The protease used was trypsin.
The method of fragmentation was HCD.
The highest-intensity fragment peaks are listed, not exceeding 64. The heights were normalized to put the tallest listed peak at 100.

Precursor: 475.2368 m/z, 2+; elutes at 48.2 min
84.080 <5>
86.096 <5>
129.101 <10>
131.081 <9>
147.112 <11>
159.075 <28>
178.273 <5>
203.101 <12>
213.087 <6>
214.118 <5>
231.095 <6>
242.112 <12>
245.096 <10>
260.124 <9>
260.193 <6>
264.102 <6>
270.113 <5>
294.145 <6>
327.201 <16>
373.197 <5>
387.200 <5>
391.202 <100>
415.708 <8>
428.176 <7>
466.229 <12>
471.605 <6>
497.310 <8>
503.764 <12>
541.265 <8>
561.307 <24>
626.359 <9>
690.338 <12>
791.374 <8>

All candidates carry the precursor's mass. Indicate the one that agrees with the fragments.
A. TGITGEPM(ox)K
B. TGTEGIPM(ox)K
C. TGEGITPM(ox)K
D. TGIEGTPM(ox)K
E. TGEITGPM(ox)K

B.

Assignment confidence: 99%
Fragment assignments: y1+ = 147.112, y2+ = 294.145, y3+ = 391.202, y5+ = 561.307, y6+ = 690.338, b2+ = 159.075, b3+ = 260.124, y1-H2O+ = 129.101, y3-CH4SO+ = 327.201, y7-H2O++ = 387.200, y8-H2O++ = 415.708, b3-H2O+ = 242.112, b5-H2O+ = 428.176, b6-H2O+ = 541.265, a2+ = 131.081, precursor-H2O++ = 466.229, int TE-CO = 203.101, int TE-H2O = 213.087, int TE = 231.095, Imm-K-NH3 = 84.080, Imm-L/I = 86.096